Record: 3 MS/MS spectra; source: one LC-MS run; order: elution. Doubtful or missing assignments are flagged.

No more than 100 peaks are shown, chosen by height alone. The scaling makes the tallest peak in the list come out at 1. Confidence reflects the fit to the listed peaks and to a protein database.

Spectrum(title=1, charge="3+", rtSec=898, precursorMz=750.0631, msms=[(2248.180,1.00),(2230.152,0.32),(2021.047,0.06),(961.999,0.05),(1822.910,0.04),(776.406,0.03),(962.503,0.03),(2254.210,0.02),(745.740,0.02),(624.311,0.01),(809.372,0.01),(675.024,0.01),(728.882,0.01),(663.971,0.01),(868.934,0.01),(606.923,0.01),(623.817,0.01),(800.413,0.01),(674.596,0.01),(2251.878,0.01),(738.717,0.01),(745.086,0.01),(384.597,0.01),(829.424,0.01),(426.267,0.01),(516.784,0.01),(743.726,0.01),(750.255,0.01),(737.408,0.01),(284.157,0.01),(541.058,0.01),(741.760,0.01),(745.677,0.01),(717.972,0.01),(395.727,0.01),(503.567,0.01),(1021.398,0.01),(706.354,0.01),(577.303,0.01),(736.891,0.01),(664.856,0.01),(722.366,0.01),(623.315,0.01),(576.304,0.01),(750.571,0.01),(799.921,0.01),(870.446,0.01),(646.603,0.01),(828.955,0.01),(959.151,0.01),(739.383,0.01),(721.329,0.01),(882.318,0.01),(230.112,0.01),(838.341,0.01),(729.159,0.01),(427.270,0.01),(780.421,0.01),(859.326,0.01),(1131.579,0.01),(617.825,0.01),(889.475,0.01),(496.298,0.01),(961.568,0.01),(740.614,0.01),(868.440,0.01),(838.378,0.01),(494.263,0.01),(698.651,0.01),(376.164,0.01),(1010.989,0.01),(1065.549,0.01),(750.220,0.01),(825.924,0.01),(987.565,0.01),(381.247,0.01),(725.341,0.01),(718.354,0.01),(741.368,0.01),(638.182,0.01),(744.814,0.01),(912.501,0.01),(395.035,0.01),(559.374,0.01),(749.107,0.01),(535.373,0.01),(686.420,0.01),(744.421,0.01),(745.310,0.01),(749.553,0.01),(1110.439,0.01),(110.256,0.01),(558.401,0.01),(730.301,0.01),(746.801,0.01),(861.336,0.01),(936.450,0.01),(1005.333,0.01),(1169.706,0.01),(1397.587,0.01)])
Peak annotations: y5+ at 576.304; y7+ at 776.406; y8+ at 889.475; y14++ at 799.921; y15++ at 868.440; y16+ at 1822.910; y18+ at 2021.047; b4+ at 426.267; b9++ at 516.784; b13++ at 736.891; b14++ at 780.421; b11-NH3++ at 623.315; prec+ at 2248.180; b4+ 13C at 427.270
Sequence: QVVVSHRPETEPISLAAQMR [0.60]

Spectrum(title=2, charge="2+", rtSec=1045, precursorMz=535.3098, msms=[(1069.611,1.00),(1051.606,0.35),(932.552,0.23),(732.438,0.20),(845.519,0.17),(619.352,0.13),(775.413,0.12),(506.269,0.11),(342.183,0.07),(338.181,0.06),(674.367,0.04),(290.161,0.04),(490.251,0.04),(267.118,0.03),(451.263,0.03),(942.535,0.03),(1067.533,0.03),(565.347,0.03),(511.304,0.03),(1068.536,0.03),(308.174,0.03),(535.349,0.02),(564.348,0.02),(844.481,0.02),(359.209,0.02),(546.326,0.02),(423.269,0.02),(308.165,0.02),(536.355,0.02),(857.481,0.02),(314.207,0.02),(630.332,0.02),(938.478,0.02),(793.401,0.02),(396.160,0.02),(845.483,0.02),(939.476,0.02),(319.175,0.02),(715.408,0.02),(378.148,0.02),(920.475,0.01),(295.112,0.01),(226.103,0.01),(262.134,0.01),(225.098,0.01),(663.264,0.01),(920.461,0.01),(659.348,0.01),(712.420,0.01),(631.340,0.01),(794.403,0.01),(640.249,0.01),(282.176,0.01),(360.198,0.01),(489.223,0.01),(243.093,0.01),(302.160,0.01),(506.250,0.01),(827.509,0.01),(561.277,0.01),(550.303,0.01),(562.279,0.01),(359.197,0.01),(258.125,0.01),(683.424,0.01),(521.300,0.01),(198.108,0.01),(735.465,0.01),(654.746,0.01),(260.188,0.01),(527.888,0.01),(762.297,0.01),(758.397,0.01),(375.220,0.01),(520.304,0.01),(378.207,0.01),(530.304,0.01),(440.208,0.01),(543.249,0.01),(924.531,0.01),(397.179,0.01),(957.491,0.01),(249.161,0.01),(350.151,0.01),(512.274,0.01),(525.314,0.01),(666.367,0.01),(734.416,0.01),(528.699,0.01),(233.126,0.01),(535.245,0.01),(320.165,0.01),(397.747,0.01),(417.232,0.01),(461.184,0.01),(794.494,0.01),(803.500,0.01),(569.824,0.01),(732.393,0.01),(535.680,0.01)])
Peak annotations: y3+ at 359.197; y4+ at 506.269; y5+ at 619.352; y6+ at 732.438; y7+ at 845.519; y7++ at 423.269; y8+ at 932.552; b2+ at 225.098; b3+ at 338.181; b4+ at 451.263; b5+ at 564.348; y6-NH3+ at 715.408; y7-H2O+ at 827.509; b3-H2O+ at 320.165; a5+ at 536.355; prec+ at 1069.611; internal SIL at 314.207
Sequence: HSILLFPSR [0.99]

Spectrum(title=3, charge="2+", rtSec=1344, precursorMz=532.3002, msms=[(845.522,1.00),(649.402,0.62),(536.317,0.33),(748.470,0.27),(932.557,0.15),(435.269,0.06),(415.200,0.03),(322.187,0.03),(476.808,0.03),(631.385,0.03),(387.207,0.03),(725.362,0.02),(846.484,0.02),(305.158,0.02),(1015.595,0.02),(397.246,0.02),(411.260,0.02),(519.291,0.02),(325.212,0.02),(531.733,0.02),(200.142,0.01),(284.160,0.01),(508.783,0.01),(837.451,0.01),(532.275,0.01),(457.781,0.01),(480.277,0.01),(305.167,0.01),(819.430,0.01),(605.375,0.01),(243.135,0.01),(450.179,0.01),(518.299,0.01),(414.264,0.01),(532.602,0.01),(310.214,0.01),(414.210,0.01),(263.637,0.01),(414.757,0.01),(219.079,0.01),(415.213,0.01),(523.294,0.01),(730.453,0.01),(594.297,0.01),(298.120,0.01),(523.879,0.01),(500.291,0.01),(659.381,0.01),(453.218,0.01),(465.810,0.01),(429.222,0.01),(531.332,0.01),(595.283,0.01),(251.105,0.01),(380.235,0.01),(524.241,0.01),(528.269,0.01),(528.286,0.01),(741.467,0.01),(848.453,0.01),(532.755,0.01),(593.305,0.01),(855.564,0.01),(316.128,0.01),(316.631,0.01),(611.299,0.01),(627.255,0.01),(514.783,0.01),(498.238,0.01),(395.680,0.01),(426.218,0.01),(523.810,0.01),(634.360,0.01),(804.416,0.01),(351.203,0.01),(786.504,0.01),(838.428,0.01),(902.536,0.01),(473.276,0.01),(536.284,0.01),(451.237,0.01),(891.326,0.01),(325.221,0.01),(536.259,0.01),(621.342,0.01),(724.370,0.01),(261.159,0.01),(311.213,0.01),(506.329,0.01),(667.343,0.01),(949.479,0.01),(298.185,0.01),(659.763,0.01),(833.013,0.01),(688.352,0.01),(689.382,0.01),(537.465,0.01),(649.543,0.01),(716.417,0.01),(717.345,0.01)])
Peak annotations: y2+ at 322.187; y3+ at 435.269; y4+ at 536.317; y5+ at 649.402; y6+ at 748.470; y7+ at 845.522; y8+ at 932.557; b2+ at 219.079; b4+ at 415.200; b5+ at 528.286; y2-NH3+ at 305.158; y4-NH3+ at 519.291; y6-H2O+ at 730.453; b3-H2O+ at 298.120; a4+ at 387.207; a5+ at 500.291; prec-H2O++ at 523.294; internal IF at 261.159; internal SPV at 284.160; internal PVL at 310.214; internal SPVL at 397.246; internal PVLT at 411.260
Sequence: MSPVLTIFR [0.99]

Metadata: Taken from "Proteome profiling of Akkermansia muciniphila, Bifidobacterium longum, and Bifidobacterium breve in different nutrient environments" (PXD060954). Organism(s): Akkermansia muciniphila ATCC BAA-835. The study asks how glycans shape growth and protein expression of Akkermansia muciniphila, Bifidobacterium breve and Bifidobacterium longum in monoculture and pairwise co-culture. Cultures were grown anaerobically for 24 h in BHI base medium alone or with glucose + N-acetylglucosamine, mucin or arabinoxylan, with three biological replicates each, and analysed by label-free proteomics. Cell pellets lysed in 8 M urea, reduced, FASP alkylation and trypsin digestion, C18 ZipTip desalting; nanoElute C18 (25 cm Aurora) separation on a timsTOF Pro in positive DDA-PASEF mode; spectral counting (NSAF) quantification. Sample conditions: strain: ATCC BAA-835; treatment: monoculture; medium: BHI base medium; material: cell pellet; time: 24 h. Protein cleavage by trypsin. The measurements were made on timsTOF Pro.